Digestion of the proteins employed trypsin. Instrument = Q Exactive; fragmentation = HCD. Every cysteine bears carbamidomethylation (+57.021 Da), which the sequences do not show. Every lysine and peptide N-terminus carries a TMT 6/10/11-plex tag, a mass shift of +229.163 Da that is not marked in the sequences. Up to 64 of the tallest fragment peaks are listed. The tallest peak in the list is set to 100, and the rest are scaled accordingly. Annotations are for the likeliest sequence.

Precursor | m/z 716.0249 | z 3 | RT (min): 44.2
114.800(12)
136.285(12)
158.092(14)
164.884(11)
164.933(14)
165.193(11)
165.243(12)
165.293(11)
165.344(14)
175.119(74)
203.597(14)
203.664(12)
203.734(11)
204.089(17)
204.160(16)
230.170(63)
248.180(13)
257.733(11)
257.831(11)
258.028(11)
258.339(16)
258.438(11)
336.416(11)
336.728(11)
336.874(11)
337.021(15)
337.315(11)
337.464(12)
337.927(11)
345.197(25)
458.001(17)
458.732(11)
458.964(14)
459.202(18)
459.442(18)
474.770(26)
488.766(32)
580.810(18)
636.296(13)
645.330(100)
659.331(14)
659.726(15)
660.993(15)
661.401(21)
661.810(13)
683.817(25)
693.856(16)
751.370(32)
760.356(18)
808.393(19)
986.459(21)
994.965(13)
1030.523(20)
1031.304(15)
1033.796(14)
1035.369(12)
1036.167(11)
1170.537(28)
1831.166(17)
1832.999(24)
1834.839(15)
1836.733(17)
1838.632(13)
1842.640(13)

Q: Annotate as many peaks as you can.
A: 175.12 is y(1) +R | 645.33 is y(5) | 760.36 is y(6) +D | 986.46 is y(8) +PE | 1170.54 is y(10) +PS | 345.20 is b(1) +D | 488.77 is b(4)^2+ +CNK | 580.81 is b(6)^2+ +PS | 693.86 is b(8)^2+ +PE | 751.37 is b(9)^2+ +D | 808.39 is b(10)^2+ +N | 158.09 is y(1)-NH3 | 230.17 is whole tag

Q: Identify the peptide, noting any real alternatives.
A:
1) DCNKPSPEDNIQDR | 99%